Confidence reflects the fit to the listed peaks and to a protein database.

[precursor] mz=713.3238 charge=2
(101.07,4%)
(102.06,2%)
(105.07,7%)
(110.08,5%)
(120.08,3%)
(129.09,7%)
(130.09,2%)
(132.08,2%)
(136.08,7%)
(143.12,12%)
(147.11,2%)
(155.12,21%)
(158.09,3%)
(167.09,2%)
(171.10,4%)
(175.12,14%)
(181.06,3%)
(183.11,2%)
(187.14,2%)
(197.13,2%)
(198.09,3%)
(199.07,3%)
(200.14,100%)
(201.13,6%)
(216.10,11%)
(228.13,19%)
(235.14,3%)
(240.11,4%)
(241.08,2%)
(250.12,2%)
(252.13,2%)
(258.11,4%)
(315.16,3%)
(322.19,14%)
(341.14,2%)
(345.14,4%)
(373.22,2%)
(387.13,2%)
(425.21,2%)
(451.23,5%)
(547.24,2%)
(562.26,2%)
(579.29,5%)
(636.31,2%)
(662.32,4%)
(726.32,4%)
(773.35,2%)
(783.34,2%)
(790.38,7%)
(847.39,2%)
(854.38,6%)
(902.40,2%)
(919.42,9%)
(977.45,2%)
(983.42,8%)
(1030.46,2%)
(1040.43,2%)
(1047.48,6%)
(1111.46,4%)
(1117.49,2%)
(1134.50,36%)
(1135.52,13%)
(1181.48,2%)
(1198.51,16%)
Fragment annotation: {"imm Q": 101.07, "imm E": 102.06, "imm F": 120.08, "y1-NH3+": 158.09, "y1+": 175.12, "internal SQ-H2O": 198.09, "a2+": 200.14, "internal SQ": 216.10, "b2+": 228.13, "internal QE": 258.11, "b3+": 315.16, "y2+": 322.19, "internal SQE": 345.14, "b4-H2O+": 425.21, "y3+": 451.23, "y8-H2O++": 547.24, "y4-NH3+": 562.26, "y4+": 579.29, "y5-CH4SO+": 662.32, "y5+": 726.32, "y6-CH4SO+": 790.38, "y6+": 854.38, "y7-CH4SO+": 919.42, "y7+": 983.42, "y8-CH4SO+": 1047.48, "y8+": 1111.46, "y9-NH3+": 1181.48, "y9+": 1198.51}
Rank 1: (+57.02)-GISQEQM(+15.99)QEFR
Chance of being right: 0.70
Measured neutral mass: 1424.633 Da

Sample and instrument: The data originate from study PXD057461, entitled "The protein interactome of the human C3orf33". Organism: Homo sapiens. Experimental condition: strain: U2OS; material: cells; genotype: stable expression of 3xFlag-tagged C3orf33; treatment: anti-Flag affinity purification; medium: DMEM high glucose with 10% FBS; extract: anti-Flag bead eluate (3xFlag peptide competition). The peptides come from proteins digested with trypsin. Instrument = Q Exactive.